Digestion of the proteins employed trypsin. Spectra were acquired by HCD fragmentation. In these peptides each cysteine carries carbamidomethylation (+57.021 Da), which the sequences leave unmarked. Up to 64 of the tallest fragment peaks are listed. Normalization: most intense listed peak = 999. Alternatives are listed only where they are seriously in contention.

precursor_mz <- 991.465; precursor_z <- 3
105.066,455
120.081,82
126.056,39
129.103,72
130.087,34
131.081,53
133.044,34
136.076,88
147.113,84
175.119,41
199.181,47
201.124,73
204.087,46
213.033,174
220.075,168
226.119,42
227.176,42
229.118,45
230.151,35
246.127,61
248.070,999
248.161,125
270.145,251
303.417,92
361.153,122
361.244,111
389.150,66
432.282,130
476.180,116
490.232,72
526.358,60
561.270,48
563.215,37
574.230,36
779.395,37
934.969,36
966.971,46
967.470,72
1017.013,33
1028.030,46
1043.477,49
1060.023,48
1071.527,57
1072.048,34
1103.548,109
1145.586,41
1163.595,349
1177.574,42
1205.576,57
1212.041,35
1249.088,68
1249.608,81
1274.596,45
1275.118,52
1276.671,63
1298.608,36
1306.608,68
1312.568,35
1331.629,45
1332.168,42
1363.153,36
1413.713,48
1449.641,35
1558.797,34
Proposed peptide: SCIDSGFSSVM[Oxidation]IDGSHLPYEENVALTK
Match probability: 0.99
Calculated mass: 2971.3579 Da; Bond coverage: 14 of 26; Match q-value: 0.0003; Measured neutral mass: 2971.373 Da
Annotation: y1 (147.113), y2 (248.161), y3 (361.244), y4 (432.282), y10 (1163.595), y11 (1276.671), y14++ (779.395), y17++ (966.971), y19++ (1060.023), y20++ (1103.548), y22++ (1205.576), y23++ (1249.088), y24++ (1306.608), y25++ (1363.153), b2 (248.070), b3 (361.153), b4 (476.180), b5 (563.215), y1-H2O (129.103), y1-NH3 (130.087), y2-H2O (230.151), y10-H2O (1145.586), y17-CH4SO++ (934.969), a2 (220.075), internal ID-CO (201.124), internal ID (229.118), internal CID (389.150), F immonium (120.081), C(cam) immonium (133.044), Y immonium (136.076), y17++ 13C (967.470)